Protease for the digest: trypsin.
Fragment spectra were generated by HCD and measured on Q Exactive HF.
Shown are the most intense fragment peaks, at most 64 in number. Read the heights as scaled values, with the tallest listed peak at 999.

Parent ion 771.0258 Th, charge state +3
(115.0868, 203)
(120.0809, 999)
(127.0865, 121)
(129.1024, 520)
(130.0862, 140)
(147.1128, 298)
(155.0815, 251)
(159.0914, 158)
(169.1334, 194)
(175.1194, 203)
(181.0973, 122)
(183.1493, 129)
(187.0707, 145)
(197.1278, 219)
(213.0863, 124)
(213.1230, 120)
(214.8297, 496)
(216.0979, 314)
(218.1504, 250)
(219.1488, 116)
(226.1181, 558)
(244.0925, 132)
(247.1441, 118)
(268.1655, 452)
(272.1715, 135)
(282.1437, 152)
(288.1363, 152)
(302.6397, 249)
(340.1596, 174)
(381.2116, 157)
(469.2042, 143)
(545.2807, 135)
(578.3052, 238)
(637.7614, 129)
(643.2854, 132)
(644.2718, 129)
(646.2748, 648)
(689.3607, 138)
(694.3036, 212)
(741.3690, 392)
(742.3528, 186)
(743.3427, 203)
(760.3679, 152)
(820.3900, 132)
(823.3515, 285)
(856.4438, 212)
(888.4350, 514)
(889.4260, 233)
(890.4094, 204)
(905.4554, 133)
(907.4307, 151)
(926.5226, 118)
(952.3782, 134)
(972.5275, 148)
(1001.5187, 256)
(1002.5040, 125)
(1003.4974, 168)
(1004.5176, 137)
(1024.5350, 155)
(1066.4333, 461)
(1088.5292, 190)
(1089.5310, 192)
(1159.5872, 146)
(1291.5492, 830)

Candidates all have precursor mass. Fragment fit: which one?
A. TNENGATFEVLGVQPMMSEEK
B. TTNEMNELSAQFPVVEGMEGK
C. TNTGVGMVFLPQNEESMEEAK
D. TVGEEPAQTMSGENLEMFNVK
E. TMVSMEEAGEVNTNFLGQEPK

Choice C (TNTGVGMVFLPQNEESMEEAK). Matches among the b and y ions: 2 for A, 1 for B, 11 for C, 1 for D and 1 for E.

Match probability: 0.99
Marked peaks:
immonium F 120.0809
y1-H2O 129.1024
y1-NH3 130.0862
y1 147.1128
b2 216.0979
y2 218.1504
internal VF-CO 219.1488
internal PQ 226.1181
internal NE 244.0925
internal VF 247.1441
internal VGM 288.1363
internal PQN 340.1596
internal PQNE 469.2042
y11-NH3++ 637.7614
b7-H2O 643.2854
b7-NH3 644.2718
y11++ 646.2748
y6 694.3036
b8-H2O 742.3528
b8-NH3 743.3427
b8 760.3679
y7 823.3515
b9-H2O 889.4260
b9-NH3 890.4094
b9 907.4307
y8 952.3782
b10-H2O 1002.5040
b10-NH3 1003.4974
y9 1066.4333
y11 1291.5492